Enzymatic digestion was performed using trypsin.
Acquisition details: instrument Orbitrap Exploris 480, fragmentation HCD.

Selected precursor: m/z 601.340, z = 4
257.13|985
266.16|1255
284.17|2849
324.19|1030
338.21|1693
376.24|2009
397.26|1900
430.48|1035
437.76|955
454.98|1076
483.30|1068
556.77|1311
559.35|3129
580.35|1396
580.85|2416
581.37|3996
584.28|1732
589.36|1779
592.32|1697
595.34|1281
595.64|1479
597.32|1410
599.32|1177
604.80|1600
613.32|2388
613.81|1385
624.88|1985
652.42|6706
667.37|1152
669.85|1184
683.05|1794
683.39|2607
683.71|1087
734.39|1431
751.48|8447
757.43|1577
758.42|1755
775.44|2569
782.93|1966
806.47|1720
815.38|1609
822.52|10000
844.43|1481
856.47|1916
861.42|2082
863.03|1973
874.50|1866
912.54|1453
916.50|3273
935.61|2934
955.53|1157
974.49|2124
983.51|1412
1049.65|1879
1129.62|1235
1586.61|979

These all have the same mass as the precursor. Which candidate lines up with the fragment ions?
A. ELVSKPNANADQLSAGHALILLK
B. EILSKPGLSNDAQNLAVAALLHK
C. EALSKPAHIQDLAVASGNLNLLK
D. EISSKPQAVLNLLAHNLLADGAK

B. Counting the matched b and y ions gives 3 for A, 17 for B, 1 for C and 1 for D.

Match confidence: 0.99
Assigned peaks:
y2-18	266.16
y2	284.17
b3-18	338.21
y7^2+	376.24
y3	397.26
y11-17^2+	580.85
y5	581.37
y11^2+	589.36
b12-17^2+	604.80
b12^2+	613.32
y12^2+	624.88
y6	652.42
y20^3+	683.05
b14^2+	734.39
y7	751.48
y22^3+	758.42
y15^2+	782.93
y8	822.52
y18^2+	916.50
y9	935.61
y10	1049.65